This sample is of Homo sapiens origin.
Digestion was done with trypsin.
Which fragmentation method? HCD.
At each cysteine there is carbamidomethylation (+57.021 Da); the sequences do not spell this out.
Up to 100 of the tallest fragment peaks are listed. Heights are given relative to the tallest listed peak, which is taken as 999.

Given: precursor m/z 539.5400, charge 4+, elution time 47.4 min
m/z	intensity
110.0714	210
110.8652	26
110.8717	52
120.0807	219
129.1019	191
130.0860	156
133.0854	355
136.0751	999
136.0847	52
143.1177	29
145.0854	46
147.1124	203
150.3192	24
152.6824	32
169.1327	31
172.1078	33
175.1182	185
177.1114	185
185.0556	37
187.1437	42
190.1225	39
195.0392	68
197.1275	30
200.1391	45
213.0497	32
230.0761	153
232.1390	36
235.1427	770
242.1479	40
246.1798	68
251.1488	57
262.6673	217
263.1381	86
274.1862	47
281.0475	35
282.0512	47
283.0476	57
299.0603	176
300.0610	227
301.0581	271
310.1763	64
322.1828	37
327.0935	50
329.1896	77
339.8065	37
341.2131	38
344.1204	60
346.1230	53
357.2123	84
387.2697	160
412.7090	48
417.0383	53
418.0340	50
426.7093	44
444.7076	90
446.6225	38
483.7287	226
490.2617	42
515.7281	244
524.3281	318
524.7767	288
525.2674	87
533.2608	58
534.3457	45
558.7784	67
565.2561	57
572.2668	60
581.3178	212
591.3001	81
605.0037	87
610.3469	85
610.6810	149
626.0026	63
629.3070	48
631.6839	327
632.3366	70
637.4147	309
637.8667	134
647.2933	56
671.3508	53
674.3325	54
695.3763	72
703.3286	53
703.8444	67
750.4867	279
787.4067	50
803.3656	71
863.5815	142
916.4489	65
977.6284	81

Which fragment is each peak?
175.1182  y1
274.1862  y2
387.2697  y3
524.3281  y4
262.6673  y4 2+
637.4147  y5
750.4867  y6
863.5815  y7
977.6284  y8
631.6839  y15 3+
263.1381  b2
703.3286  b11 2+
235.1427  a2
251.1488  internal IH
110.0714  immonium H
120.0807  immonium F
136.0751  immonium Y

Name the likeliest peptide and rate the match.
YVFDRVNM(+15.99)HNLLIHLVR
Certainty: very likely, 90%
Alternatives: n/a

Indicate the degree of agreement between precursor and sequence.
A theoretical m/z of 539.5453 puts the error at -9.8 ppm.

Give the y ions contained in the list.
y1, y2, y3, y4, y5, y6, y7, y8 and y15.

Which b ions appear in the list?
b2 and b11.